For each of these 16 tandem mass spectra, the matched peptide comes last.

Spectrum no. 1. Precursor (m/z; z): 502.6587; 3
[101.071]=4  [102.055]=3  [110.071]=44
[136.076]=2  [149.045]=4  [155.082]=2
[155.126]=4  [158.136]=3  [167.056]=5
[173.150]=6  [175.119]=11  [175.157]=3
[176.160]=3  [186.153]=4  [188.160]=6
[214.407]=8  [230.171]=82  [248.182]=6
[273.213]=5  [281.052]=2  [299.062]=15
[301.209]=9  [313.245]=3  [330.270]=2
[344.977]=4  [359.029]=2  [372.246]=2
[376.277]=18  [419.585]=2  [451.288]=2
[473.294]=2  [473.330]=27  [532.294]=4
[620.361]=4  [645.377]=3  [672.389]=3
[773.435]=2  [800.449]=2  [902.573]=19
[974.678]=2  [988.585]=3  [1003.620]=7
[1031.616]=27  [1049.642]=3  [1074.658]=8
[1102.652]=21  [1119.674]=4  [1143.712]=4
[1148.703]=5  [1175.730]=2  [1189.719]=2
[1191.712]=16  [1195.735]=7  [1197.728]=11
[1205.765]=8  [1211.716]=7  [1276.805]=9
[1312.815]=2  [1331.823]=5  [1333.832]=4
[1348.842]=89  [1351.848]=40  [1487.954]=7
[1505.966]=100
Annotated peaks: 376.277 y1 +K[+229.1629], 974.678 y4 +LQK[+229.1629], 1205.765 y7 +GSS, 301.209 b1 +[+229.1629]-A, 532.294 b4 +GSS, 645.377 b5 +L, 773.435 b6 +Q, 273.213 a1, 1505.966 prec, 101.071 imm(Q), 230.171 cleaved tag
Proposed peptide: [+229.1629]-AGSSLQK[+229.1629]K[+229.1629] (90%)
Share of listed intensity explained: 32%

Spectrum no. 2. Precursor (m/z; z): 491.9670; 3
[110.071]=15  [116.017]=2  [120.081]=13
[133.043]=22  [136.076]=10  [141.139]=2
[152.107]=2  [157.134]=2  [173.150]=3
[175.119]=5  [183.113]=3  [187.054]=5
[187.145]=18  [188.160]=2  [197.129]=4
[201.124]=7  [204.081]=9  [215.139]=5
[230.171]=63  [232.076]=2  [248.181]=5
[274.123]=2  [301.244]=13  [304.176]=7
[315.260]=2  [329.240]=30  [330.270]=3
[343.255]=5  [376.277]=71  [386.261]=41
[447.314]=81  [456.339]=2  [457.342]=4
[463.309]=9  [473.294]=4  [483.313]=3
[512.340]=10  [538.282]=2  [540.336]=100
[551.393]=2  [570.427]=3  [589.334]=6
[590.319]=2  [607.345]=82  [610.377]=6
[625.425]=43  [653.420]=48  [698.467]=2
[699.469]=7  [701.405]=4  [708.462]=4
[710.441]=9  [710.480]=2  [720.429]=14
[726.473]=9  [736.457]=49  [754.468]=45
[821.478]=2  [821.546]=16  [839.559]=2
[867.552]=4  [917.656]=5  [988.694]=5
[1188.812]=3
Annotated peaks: 376.277 y1 +K[+229.1629], 447.314 y2 +A, 607.345 y3 +C[+57.0215], 304.176 y3(2+), 720.429 y4 +L, 821.478 y5 +T, 329.240 b1 +[+229.1629]-V, 386.261 b2 +G, 483.313 b3 +P, 540.336 b4 +G, 653.420 b5 +L, 754.468 b6 +T, 867.552 b7 +L, 589.334 y3-H2O, 590.319 y3-NH3, 736.457 b6-H2O, 301.244 a1, 512.340 a4, 625.425 a5, 726.473 a6, 839.559 a7, 187.145 int(LT-CO), 197.129 int(LT-H2O), 204.081 int(C[+57.0215]A-CO), 215.139 int(LT), 232.076 int(C[+57.0215]A), 274.123 int(LC[+57.0215]), 133.043 imm(C(cam)), 230.171 cleaved tag
Proposed peptide: [+229.1629]-VGPGLTLC[+57.0215]AK[+229.1629] (99%)
Share of listed intensity explained: 82%

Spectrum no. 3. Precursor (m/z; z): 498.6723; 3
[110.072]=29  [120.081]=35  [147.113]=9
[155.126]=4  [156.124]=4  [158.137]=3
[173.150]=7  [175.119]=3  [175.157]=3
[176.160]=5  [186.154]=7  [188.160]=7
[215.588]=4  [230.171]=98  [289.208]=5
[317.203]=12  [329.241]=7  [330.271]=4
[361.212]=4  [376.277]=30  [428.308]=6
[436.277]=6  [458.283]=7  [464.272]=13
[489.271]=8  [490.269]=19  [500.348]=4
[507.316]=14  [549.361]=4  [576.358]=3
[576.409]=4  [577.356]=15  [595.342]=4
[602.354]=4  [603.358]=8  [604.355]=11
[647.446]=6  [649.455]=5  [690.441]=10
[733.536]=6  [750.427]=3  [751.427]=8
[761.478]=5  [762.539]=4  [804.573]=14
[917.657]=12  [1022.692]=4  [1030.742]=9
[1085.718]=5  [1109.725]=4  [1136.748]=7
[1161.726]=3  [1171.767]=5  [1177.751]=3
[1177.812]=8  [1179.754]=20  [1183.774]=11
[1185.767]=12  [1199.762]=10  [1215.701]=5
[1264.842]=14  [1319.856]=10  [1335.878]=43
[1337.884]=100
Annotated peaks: 376.277 y1 +K[+229.1629], 733.536 y2 +K[+229.1629], 804.573 y3 +A, 917.657 y4 +L, 1030.742 y5 +L, 1177.812 y6 +F, 317.203 b1 +[+229.1629]-S, 464.272 b2 +F, 577.356 b3 +L, 690.441 b4 +L, 761.478 b5 +A, 289.208 a1, 436.277 a2, 549.361 a3, 120.081 imm(F), 230.171 cleaved tag
Proposed peptide: [+229.1629]-SFLLAK[+229.1629]K[+229.1629] (99%)
Share of listed intensity explained: 37%

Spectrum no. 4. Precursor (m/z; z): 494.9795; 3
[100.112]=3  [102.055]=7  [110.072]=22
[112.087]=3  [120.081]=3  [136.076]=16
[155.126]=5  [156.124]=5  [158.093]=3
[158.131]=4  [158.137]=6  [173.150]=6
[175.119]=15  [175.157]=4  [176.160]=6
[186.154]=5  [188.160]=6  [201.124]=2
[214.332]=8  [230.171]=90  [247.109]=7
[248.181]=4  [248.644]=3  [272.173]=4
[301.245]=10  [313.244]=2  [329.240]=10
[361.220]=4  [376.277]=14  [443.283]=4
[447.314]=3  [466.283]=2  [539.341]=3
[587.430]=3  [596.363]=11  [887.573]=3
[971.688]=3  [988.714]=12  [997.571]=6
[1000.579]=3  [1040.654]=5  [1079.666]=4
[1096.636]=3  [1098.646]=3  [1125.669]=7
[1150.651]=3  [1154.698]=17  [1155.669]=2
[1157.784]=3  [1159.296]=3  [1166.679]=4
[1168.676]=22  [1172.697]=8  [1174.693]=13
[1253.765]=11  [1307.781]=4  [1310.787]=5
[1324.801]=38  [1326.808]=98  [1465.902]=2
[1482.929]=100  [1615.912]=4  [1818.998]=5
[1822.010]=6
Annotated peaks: 376.277 y1 +K[+229.1629], 539.341 y2 +Y, 596.363 y3 +G, 1040.654 y5 +SK[+229.1629], 1154.698 y6 +N, 329.240 b1 +[+229.1629]-V, 443.283 b2 +N, 887.573 b4 +SK[+229.1629], 301.245 a1, 1482.929 prec, 136.076 imm(Y), 230.171 cleaved tag
Proposed peptide: [+229.1629]-VNSK[+229.1629]GYK[+229.1629] (90%)
Share of listed intensity explained: 40%

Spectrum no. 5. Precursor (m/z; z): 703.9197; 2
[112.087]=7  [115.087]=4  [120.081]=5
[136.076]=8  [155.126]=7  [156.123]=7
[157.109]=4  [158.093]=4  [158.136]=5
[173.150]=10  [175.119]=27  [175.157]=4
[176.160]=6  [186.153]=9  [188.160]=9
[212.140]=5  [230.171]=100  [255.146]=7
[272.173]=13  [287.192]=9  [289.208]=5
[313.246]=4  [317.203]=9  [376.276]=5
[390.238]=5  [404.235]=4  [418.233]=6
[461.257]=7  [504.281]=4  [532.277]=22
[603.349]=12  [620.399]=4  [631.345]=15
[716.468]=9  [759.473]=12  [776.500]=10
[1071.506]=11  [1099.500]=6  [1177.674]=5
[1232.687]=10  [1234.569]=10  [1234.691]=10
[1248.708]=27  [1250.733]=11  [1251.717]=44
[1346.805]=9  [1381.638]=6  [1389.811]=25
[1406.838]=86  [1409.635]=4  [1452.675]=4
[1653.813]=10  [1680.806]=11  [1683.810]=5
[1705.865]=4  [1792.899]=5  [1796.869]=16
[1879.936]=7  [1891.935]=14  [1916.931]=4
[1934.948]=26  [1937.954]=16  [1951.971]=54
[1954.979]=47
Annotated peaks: 175.119 y1 +R, 776.500 y4 +PFK[+229.1629], 287.192 b1 +[+229.1629]-G, 418.233 b2 +M, 532.277 b3 +N, 631.345 b4 +V, 157.109 y1-H2O, 158.093 y1-NH3, 759.473 y4-NH3, 390.238 a2, 504.281 a3, 603.349 a4, 1406.838 prec, 112.087 imm(R-NH3), 120.081 imm(F), 230.171 cleaved tag
Proposed peptide: [+229.1629]-GMNVPFK[+229.1629]R (90%)
Share of listed intensity explained: 38%

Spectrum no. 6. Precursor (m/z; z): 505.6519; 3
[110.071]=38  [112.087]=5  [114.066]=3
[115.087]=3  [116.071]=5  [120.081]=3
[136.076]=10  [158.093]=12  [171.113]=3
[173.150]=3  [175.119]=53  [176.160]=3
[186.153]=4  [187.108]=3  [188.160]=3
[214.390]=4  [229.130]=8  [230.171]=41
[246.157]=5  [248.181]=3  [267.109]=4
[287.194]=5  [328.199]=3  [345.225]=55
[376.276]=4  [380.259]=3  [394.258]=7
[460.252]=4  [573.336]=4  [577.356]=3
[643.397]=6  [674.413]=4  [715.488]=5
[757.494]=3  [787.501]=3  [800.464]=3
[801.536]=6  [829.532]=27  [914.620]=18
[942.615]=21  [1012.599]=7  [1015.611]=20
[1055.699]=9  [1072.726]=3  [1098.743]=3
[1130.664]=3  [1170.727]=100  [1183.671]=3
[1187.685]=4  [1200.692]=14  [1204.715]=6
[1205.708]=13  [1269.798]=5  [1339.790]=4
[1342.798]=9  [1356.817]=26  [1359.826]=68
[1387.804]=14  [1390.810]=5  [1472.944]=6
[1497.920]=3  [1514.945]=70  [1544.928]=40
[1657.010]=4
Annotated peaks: 175.119 y1 +R, 246.157 y2 +A, 345.225 y3 +V, 460.252 y4 +D, 573.336 y5 +L, 800.464 y7 +NI, 287.194 b1 +[+229.1629]-G, 715.488 b3 +AK[+229.1629], 829.532 b4 +N, 942.615 b5 +I, 1055.699 b6 +L, 1170.727 b7 +D, 1269.798 b8 +V, 158.093 y1-NH3, 229.130 y2-NH3, 328.199 y3-NH3, 577.356 b7-NH3(2+), 801.536 a4, 914.620 a5, 1514.945 prec, 112.087 imm(R-NH3), 230.171 cleaved tag
Proposed peptide: [+229.1629]-GAK[+229.1629]NILDVAR (99%)
Share of listed intensity explained: 55%

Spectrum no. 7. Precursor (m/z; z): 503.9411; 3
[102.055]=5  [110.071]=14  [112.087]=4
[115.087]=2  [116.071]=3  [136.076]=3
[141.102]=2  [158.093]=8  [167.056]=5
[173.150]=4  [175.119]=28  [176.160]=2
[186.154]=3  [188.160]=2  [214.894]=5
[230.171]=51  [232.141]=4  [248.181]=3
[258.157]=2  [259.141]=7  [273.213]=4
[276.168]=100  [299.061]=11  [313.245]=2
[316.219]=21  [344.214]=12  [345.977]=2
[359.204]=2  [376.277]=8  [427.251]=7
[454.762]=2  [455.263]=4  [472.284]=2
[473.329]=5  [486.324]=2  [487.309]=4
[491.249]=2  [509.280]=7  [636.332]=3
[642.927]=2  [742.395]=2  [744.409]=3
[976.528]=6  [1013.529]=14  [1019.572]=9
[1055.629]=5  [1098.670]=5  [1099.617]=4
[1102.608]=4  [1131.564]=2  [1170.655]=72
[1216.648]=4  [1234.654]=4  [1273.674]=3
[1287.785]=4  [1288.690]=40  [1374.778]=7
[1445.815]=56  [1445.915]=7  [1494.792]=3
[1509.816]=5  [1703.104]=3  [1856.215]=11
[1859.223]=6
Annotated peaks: 175.119 y1 +R, 276.168 y2 +T, 1019.572 y7, 344.214 b1 +[+229.1629]-N, 491.249 b2 +M[+15.9949], 1234.654 b7, 158.093 y1-NH3, 258.157 y2-H2O, 259.141 y2-NH3, 427.251 b2-CH4SO, 1055.629 b6-CH4SO, 1102.608 b6-NH3, 1170.655 b7-CH4SO, 1216.648 b7-H2O, 316.219 a1, 1509.816 prec, 744.409 int(PSSK[+229.1629]D), 112.087 imm(R-NH3), 230.171 cleaved tag
Proposed peptide: [+229.1629]-NM[+15.9949]PSSK[+229.1629]DTR (95%)
Share of listed intensity explained: 54%

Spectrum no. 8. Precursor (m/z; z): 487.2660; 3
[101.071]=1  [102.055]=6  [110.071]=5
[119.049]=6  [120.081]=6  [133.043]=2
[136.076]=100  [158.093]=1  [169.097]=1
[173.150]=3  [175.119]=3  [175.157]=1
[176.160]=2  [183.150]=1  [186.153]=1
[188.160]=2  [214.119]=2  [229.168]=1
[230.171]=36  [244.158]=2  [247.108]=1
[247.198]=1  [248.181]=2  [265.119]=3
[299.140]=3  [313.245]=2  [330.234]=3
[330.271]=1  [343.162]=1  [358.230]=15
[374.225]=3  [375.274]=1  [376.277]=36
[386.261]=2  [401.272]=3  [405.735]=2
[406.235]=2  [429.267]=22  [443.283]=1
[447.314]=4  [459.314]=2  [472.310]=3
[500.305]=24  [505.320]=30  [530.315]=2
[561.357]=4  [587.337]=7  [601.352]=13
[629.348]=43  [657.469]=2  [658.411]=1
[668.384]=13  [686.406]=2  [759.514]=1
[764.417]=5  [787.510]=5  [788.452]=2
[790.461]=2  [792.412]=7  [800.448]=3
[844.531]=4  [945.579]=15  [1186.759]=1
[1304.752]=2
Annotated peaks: 376.277 y1 +K[+229.1629], 505.320 y2 +E, 668.384 y3 +Y, 358.230 b1 +[+229.1629]-Q, 429.267 b2 +A, 500.305 b3 +A, 629.348 b4 +E, 792.412 b5 +Y, 244.158 y2-H2O(2+), 330.234 a1, 401.272 a2, 472.310 a3, 601.352 a4, 764.417 a5, 101.071 imm(Q), 102.055 imm(E), 136.076 imm(Y), 230.171 cleaved tag
Proposed peptide: [+229.1629]-QAAEYYEK[+229.1629] (99%)
Share of listed intensity explained: 74%

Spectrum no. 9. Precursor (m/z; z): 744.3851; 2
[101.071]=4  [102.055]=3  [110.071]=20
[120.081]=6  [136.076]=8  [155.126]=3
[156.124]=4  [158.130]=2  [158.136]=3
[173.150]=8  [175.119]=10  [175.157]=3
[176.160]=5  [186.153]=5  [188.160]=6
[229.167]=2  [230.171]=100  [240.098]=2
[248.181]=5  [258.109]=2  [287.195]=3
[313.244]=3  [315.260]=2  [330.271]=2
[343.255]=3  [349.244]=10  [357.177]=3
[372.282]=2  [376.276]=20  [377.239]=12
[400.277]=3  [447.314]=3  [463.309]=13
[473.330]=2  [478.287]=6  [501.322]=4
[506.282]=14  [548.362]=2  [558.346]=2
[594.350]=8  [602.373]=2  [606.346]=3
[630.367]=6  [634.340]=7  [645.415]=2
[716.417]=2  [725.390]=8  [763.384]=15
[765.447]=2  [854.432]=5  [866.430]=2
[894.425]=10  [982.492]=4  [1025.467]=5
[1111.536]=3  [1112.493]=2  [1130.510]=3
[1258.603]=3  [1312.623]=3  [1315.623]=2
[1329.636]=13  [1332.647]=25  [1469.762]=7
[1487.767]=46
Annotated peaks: 376.276 y1 +K[+229.1629], 463.309 y2 +S, 594.350 y3 +M, 725.390 y4 +M, 854.432 y5 +E, 982.492 y6 +Q, 1111.536 y7 +E, 377.239 b1 +[+229.1629]-F, 506.282 b2 +E, 634.340 b3 +Q, 763.384 b4 +E, 894.425 b5 +M, 1025.467 b6 +M, 1112.493 b7 +S, 349.244 a1, 478.287 a2, 606.346 a3, 866.430 a5, 1487.767 prec, 101.071 imm(Q), 102.055 imm(E), 120.081 imm(F), 230.171 cleaved tag
Proposed peptide: [+229.1629]-FEQEMMSK[+229.1629] (99%)
Share of listed intensity explained: 62%

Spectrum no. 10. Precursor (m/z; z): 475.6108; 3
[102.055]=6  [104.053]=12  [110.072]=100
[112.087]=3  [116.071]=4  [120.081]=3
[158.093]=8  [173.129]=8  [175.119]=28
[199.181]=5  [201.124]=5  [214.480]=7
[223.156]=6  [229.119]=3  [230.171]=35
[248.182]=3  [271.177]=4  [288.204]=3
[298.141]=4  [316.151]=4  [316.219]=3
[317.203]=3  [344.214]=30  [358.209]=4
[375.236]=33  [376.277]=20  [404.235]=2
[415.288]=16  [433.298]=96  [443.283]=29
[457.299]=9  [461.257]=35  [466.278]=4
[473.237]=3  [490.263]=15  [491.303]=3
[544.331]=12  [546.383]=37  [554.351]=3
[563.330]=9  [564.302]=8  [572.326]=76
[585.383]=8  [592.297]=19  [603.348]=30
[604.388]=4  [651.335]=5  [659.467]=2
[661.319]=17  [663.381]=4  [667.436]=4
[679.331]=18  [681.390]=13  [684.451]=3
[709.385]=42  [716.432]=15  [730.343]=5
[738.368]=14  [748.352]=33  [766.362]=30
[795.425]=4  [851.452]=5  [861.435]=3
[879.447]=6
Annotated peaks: 376.277 y1 +K[+229.1629], 433.298 y2 +G, 546.383 y3 +L, 659.467 y4 +L, 317.203 b1 +[+229.1629]-S, 404.235 b2 +S, 461.257 b3 +G, 592.297 b4 +M, 679.331 b5 +S, 766.362 b6 +S, 879.447 b7 +L, 415.288 y2-H2O, 661.319 b5-H2O, 748.352 b6-H2O, 861.435 b7-H2O, 564.302 a4, 651.335 a5, 738.368 a6, 851.452 a7, 104.053 imm(M), 230.171 cleaved tag
Proposed peptide: [+229.1629]-SSGMSSLLGK[+229.1629] (99%)
Share of listed intensity explained: 42%

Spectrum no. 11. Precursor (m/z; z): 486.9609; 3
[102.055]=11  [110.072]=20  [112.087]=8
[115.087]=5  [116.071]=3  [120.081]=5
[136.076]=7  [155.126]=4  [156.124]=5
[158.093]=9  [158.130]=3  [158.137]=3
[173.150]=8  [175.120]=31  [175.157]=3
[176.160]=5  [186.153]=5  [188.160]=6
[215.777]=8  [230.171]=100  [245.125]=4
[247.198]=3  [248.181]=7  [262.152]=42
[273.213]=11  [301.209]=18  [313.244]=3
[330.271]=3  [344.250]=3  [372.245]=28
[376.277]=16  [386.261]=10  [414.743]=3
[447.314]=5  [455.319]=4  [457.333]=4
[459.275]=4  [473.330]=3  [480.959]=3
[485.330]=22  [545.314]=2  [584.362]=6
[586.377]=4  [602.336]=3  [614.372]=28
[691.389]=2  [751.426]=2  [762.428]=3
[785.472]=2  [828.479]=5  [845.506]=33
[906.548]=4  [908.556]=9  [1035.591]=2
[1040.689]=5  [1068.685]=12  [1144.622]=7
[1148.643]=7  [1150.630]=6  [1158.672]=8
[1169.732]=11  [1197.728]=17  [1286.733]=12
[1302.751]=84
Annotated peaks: 175.120 y1 +R, 262.152 y2 +S, 845.506 y5 +PK[+229.1629]E, 1158.672 y8 +ALE, 301.209 b1 +[+229.1629]-A, 372.245 b2 +A, 485.330 b3 +L, 614.372 b4 +E, 1068.685 b6 +PK[+229.1629], 1197.728 b7 +E, 158.093 y1-NH3, 245.125 y2-NH3, 828.479 y5-NH3, 414.743 y5-NH3(2+), 273.213 a1, 344.250 a2, 457.333 a3, 586.377 a4, 1040.689 a6, 1169.732 a7, 480.959 prec-H2O(3+), 584.362 int(EPK[+229.1629]), 102.055 imm(E), 112.087 imm(R-NH3), 230.171 cleaved tag
Proposed peptide: [+229.1629]-AALEPK[+229.1629]ESR (99%)
Share of listed intensity explained: 59%

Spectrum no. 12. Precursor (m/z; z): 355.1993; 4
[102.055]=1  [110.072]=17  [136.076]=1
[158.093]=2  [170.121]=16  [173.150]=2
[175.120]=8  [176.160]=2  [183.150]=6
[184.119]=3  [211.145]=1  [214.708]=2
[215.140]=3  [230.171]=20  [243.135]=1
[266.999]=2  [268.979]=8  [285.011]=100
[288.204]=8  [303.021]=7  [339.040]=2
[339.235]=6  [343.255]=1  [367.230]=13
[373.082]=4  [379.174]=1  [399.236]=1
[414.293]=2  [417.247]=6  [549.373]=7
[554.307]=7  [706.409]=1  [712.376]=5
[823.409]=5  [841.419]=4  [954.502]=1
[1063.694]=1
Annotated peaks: 175.120 y1 +R, 288.204 y2 +L, 417.247 y3 +E, 554.307 y4 +H, 712.376 y6 +GT, 841.419 y7 +E, 954.502 y8 +L, 367.230 b1 +[+229.1629]-H, 184.119 b1(2+), 706.409 b4 +PLE, 158.093 y1-NH3, 399.236 y3-H2O, 823.409 y7-H2O, 339.235 a1, 549.373 a3, 102.055 imm(E), 110.072 imm(H), 230.171 cleaved tag
Proposed peptide: [+229.1629]-HPLEGTHELR (99%)
Share of listed intensity explained: 42%

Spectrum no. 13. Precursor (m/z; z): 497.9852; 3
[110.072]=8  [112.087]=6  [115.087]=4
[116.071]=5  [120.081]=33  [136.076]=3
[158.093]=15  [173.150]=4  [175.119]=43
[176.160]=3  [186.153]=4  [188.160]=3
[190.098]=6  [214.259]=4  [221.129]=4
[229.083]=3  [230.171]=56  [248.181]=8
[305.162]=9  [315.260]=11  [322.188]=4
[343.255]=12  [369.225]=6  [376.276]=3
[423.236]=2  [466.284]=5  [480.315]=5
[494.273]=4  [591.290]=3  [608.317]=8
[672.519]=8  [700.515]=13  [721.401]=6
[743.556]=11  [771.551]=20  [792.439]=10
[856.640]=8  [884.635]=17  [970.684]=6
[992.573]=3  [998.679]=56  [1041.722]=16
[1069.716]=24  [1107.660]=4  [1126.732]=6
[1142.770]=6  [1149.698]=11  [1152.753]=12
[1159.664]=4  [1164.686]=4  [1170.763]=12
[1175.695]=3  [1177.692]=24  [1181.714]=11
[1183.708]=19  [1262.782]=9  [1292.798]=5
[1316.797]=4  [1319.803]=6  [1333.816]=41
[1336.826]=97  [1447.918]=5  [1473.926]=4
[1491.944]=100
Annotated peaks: 175.119 y1 +R, 322.188 y2 +F, 423.236 y3 +T, 494.273 y4 +A, 608.317 y5 +N, 721.401 y6 +L, 792.439 y7 +A, 1149.698 y8 +K[+229.1629], 343.255 b1 +[+229.1629]-L, 700.515 b2 +K[+229.1629], 771.551 b3 +A, 884.635 b4 +L, 998.679 b5 +N, 1069.716 b6 +A, 1170.763 b7 +T, 158.093 y1-NH3, 305.162 y2-NH3, 591.290 y5-NH3, 1152.753 b7-H2O, 315.260 a1, 672.519 a2, 743.556 a3, 856.640 a4, 970.684 a5, 1041.722 a6, 1142.770 a7, 1491.944 prec, 112.087 imm(R-NH3), 120.081 imm(F), 230.171 cleaved tag
Proposed peptide: [+229.1629]-LK[+229.1629]ALNATFR (99%)
Share of listed intensity explained: 62%

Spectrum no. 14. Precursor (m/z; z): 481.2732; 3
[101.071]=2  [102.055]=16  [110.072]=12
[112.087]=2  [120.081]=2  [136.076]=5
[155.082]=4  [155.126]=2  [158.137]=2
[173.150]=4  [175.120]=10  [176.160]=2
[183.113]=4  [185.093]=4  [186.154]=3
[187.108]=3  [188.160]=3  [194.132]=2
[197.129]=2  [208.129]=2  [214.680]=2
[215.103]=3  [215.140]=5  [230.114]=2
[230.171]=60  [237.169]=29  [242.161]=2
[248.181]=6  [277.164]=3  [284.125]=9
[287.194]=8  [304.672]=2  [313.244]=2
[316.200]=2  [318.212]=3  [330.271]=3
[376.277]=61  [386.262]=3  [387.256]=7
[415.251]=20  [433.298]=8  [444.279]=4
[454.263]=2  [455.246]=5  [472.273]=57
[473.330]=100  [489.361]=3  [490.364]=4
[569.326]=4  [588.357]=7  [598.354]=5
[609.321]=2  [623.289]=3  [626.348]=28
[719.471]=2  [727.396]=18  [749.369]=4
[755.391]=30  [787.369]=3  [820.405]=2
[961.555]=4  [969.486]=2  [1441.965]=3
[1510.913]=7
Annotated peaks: 376.277 y1 +K[+229.1629], 473.330 y2 +P, 237.169 y2(2+), 588.357 y3 +D, 287.194 b1 +[+229.1629]-G, 415.251 b2 +Q, 472.273 b3 +G, 569.326 b4 +P, 626.348 b5 +G, 755.391 b6 +E, 969.486 b8 +VD, 454.263 b3-H2O, 455.246 b3-NH3, 609.321 b5-NH3, 387.256 a2, 444.279 a3, 598.354 a5, 727.396 a6, 155.082 int(GP), 187.108 int(VD-CO), 215.103 int(VD), 284.125 int(PGE), 101.071 imm(Q), 102.055 imm(E), 230.171 cleaved tag
Proposed peptide: [+229.1629]-GQGPGEVDPK[+229.1629] (99%)
Share of listed intensity explained: 78%

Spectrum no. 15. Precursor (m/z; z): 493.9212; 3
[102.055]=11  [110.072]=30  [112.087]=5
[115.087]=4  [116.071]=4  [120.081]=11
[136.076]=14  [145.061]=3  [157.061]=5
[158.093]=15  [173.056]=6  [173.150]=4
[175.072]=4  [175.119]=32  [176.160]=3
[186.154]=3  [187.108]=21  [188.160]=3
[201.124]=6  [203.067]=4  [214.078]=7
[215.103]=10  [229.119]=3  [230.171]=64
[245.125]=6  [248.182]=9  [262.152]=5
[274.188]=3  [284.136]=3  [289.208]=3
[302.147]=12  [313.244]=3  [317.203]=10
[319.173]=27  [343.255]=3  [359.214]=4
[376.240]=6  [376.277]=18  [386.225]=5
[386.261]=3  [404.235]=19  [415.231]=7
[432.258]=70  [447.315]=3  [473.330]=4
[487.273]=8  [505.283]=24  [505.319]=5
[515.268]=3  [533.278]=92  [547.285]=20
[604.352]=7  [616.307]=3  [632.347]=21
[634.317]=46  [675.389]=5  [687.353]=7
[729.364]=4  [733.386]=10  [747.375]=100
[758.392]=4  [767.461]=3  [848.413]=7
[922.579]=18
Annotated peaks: 175.119 y1 +R, 262.152 y2 +S, 319.173 y3 +G, 432.258 y4 +L, 547.285 y5 +D, 634.317 y6 +S, 733.386 y7 +V, 848.413 y8 +D, 317.203 b1 +[+229.1629]-S, 404.235 b2 +S, 533.278 b3 +E, 632.347 b4 +V, 747.375 b5 +D, 158.093 y1-NH3, 245.125 y2-NH3, 302.147 y3-NH3, 415.231 y4-NH3, 616.307 y6-H2O, 386.225 b2-H2O, 515.268 b3-H2O, 729.364 b5-H2O, 289.208 a1, 376.240 a2, 505.283 a3, 604.352 a4, 145.061 int(GS), 175.072 int(SD-CO), 187.108 int(VS), 201.124 int(EV-CO), 203.067 int(SD), 215.103 int(VD), 229.119 int(EV), 102.055 imm(E), 112.087 imm(R-NH3), 230.171 cleaved tag
Proposed peptide: [+229.1629]-SSEVDVSDLGSR (99%)
Share of listed intensity explained: 78%

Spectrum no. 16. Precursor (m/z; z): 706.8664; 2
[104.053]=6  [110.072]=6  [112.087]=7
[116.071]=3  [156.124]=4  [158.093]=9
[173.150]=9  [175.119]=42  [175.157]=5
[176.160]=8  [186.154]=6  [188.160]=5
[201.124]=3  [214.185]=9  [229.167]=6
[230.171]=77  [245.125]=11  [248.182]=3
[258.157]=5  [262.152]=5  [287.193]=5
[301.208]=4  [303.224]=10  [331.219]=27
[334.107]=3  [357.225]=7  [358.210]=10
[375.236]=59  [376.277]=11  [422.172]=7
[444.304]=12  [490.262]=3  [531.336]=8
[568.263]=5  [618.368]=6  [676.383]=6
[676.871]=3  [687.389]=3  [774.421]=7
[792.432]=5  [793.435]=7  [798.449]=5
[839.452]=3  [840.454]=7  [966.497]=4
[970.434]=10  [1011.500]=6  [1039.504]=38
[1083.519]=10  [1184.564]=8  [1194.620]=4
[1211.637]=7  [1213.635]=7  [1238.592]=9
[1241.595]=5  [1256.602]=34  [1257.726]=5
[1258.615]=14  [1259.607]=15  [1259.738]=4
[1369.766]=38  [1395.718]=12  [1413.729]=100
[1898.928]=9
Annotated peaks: 175.119 y1 +R, 262.152 y2 +S, 375.236 y3 +L, 490.262 y4 +D, 331.219 b1 +[+229.1629]-T, 444.304 b2 +L, 531.336 b3 +S, 618.368 b4 +S, 792.432 b6 +SS, 158.093 y1-NH3, 245.125 y2-NH3, 357.225 y3-H2O, 358.210 y3-NH3, 687.389 b5-H2O, 774.421 b6-H2O, 303.224 a1, 334.107 int(SMD), 104.053 imm(M), 112.087 imm(R-NH3), 230.171 cleaved tag
Proposed peptide: [+229.1629]-TLSSSSMDLSR (99%)
Share of listed intensity explained: 40%

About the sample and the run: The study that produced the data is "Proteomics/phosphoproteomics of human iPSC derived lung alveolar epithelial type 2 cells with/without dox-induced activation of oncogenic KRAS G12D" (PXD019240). The sample was prepared from Homo sapiens. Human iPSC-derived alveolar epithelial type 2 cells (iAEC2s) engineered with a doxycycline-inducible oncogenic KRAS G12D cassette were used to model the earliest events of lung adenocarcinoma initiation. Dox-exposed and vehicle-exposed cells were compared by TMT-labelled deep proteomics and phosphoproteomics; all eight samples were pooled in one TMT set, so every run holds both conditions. The protease used was trypsin. Run on Q Exactive HF-X. Fragments with a clear isotope pattern were recalculated as singly charged ions.